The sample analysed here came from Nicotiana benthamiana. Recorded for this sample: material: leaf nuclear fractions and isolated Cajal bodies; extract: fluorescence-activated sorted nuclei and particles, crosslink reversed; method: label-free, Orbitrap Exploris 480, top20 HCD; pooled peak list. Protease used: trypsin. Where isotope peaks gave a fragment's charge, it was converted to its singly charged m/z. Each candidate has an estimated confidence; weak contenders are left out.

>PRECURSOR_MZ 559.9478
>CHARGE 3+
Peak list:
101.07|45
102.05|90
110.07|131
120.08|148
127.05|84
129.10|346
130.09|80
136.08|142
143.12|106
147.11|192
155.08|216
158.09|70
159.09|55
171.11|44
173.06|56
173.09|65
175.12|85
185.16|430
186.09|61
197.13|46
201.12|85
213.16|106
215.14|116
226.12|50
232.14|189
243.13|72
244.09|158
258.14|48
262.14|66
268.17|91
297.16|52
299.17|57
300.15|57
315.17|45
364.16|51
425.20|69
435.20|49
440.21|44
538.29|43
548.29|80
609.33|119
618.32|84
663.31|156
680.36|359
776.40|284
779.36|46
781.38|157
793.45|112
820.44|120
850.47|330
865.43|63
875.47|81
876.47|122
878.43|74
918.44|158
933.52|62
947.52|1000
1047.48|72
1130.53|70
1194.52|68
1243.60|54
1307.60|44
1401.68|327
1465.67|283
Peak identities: 175.12 (y1); 232.14 (y2); 618.32 (y6); 781.38 (y7); 918.44 (y8); 1047.48 (y9); 1194.52 (y10); 1307.60 (y11); 1465.67 (y13); 213.16 (b2); 158.09 (y1-NH3); 1130.53 (y10-CH4SO); 1243.60 (y11-CH4SO); 1401.68 (y13-CH4SO); 185.16 (a2); 258.14 (int VSA); 102.05 (imm E); 110.07 (imm H); 136.08 (imm Y)
Possible peptides:
  LVSALM(+15.99)EHYTGLDGR, 99%
Modifications: oxidation on M6
Cleavages seen: 9 of 14
Order taken from the database: L1-V2, S3-A4, T10-D13